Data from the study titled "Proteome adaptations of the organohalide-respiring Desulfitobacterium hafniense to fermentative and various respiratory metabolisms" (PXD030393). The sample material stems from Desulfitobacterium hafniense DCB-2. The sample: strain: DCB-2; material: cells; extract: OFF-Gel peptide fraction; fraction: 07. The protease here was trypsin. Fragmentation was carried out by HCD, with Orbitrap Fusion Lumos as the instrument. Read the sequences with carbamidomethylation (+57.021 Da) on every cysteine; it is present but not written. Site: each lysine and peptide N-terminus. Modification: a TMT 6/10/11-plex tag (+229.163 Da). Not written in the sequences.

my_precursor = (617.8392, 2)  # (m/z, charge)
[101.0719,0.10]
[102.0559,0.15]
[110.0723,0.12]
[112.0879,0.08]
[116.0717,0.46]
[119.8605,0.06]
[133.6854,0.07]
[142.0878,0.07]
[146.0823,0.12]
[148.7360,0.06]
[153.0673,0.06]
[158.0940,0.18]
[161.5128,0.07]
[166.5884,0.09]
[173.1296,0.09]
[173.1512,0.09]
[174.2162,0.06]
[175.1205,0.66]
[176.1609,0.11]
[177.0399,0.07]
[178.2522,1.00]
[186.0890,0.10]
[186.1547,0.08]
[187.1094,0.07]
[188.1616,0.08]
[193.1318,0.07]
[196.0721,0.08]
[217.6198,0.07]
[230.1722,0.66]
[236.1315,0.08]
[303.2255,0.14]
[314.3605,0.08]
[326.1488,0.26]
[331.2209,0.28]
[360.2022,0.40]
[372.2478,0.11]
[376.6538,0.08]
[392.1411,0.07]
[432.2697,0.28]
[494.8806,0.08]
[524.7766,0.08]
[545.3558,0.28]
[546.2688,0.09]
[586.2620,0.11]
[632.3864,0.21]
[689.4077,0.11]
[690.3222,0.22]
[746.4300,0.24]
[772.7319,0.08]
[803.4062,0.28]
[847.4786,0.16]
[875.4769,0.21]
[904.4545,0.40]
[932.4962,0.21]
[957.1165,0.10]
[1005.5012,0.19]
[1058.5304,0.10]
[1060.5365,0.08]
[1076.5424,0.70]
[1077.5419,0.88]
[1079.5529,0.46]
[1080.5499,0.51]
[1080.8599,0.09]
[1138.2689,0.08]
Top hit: TTLSGGEGQR
Est. probability: 99%
Monoisotopic mass: 1233.6516 Da | Error: +9.9 ppm | Intensity explained: 43% | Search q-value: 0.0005 | Source protein: UvrABC system protein A (Dhaf_2265, B8FST5) | Position in protein: 712-721 | Order not shown by the fragments: none
Peak assignments: imm Q (101.0719), imm E (102.0559), imm R-NH3 (112.0879), y1-NH3 (158.0940), y1 (175.1205), cleaved tag (230.1722), a1 (303.2255), b1 (331.2209), y3 (360.2022), b2 (432.2697), b3 (545.3558), y5 (546.2688), y6-NH3 (586.2620), b4 (632.3864), b5 (689.4077), y7 (690.3222), b6 (746.4300), y8 (803.4062), a7 (847.4786), b7 (875.4769), y9 (904.4545), b8 (932.4962)